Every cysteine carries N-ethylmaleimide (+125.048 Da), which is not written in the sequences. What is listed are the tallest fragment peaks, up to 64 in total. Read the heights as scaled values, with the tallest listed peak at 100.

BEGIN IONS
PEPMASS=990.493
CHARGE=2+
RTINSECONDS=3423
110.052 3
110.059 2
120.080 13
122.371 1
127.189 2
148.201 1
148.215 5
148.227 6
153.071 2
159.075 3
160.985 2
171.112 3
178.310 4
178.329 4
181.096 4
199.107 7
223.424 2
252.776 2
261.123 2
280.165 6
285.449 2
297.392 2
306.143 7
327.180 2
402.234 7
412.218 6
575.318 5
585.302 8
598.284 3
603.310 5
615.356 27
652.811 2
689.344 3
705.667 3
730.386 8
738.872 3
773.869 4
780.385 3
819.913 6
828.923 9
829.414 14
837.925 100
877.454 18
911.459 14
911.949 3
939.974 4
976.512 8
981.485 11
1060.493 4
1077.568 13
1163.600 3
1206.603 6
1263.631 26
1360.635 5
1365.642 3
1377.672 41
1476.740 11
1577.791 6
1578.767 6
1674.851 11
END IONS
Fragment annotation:
* 120.080 = imm. F
* 159.075 = b2
* 171.112 = internal-PT-CO
* 181.096 = internal-PT-H2O
* 199.107 = internal-PT
* 306.143 = b3
* 402.234 = y4
* 412.218 = internal-PTVN
* 575.318 = a6
* 585.302 = b6-H2O
* 598.284 = internal-PTVNGE
* 603.310 = b6
* 615.356 = y6
* 689.344 = y13^2+
* 730.386 = y7
* 738.872 = y14^2+
* 780.385 = y15-H2O^2+
* 828.923 = y16-H2O^2+
* 829.414 = b16-H2O^2+
* 837.925 = y16^2+
* 877.454 = y8
* 911.459 = y17^2+
* 939.974 = y18^2+
* 976.512 = y9
* 981.485 = p-H2O^2+
* 1077.568 = y10
* 1206.603 = y11
* 1263.631 = y12
* 1360.635 = y13-NH3
* 1365.642 = b13
* 1377.672 = y13
* 1476.740 = y14
* 1577.791 = y15
* 1578.767 = b15
* 1674.851 = y16
Peptide: TGFPTVNGETVFDGRPSAK - firm
PTMs: none | Molecular formula: C87H134N24O29 | Theoretical neutral mass: 1978.9749 Da | Share of listed intensity explained: 85%

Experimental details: Organisms in this study: Yarrowia lipolytica and Rhodotorula toruloides. Conditions of this sample: strain: IFO0880; material: cells; method: label-free data-dependent acquisition, Orbitrap Fusion Lumos. Proteins were subjected to digestion with trypsin. Which fragmentation method? HCD.